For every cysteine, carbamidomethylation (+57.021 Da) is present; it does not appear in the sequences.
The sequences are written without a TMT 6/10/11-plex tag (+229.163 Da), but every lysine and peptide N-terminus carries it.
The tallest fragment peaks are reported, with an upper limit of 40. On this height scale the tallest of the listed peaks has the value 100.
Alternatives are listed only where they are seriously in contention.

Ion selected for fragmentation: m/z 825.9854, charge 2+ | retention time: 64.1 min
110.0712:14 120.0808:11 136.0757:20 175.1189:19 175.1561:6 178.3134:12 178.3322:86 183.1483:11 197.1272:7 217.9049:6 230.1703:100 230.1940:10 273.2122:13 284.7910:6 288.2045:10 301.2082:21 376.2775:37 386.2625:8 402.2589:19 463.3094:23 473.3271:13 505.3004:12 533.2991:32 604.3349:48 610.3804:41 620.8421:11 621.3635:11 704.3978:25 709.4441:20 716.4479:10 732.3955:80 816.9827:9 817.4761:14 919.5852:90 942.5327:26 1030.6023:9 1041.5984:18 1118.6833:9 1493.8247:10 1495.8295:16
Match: ATMAQPLVFSK
Match confidence: 99%
Calculated monoisotopic mass: 1649.9580 Da; Precursor mass error: -1.1 ppm; Share of listed intensity explained: 69%; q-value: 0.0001; Species: Homo sapiens; Measured neutral mass: 1649.956 Da
Peaks accounted for:
y1	376.2775
y2	463.3094
y3	610.3804
y4	709.4441
y6	919.5852
y8	1118.6833
b1	301.2082
b2	402.2589
b3	533.2991
b4	604.3349
b5	732.3955
b7	942.5327
b8	1041.5984
a1	273.2122
a3	505.3004
a5	704.3978
p-H2O^2+	816.9827
p-NH3^2+	817.4761
F immonium	120.0808
whole tag	230.1703

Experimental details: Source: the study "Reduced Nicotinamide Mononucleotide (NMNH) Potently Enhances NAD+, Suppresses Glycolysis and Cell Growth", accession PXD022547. Species: Homo sapiens. The digest was prepared with trypsin. Instrument used: Orbitrap Fusion Lumos. Fragmentation used: HCD.